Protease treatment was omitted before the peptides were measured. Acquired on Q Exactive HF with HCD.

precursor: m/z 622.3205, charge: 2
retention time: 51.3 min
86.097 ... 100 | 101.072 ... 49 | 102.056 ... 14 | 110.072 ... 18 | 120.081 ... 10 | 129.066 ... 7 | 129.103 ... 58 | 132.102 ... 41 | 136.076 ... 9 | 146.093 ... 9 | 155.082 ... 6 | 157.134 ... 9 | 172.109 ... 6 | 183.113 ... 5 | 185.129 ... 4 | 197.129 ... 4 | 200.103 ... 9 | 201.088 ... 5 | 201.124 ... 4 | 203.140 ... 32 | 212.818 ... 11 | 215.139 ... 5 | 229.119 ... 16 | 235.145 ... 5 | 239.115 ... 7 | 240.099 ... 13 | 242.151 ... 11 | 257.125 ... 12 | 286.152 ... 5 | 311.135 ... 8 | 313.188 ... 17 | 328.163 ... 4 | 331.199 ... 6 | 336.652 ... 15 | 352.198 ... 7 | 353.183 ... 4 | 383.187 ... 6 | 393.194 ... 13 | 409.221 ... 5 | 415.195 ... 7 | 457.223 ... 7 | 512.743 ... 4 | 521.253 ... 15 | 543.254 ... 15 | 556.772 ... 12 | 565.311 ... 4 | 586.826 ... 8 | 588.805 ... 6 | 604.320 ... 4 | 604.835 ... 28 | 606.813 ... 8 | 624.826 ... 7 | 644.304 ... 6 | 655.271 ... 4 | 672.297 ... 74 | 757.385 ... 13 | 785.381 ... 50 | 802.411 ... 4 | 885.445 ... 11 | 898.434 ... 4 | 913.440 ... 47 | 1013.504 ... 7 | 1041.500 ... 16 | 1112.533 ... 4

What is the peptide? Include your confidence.
REEQELQQAL
Estimated probability: 99%

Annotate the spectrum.
* 86.097 = imm L/I
* 101.072 = imm Q
* 102.056 = imm E
* 132.102 = y_1+
* 172.109 = int. QA-CO
* 185.129 = y_2-H2O+
* 200.103 = int. QA
* 203.140 = y_2+
* 242.151 = int. LQ
* 257.125 = int. QQ
* 286.152 = b_2+
* 313.188 = y_3-H2O+
* 328.163 = int. QQA
* 331.199 = y_3+
* 336.652 = b_5++
* 393.194 = b_6++
* 415.195 = b_3+
* 457.223 = b_7++
* 512.743 = b_8-NH3++
* 521.253 = b_8++
* 543.254 = b_4+
* 556.772 = b_9++
* 644.304 = a_5+
* 655.271 = b_5-NH3+
* 672.297 = b_5+
* 757.385 = a_6+
* 785.381 = b_6+
* 885.445 = a_7+
* 913.440 = b_7+
* 1013.504 = a_8+
* 1041.500 = b_8+
* 1112.533 = b_9+

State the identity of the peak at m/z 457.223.
The peak at m/z 457.223 is assigned to b_7++, which represents the first 7 residues (REEQELQ), charge 2+.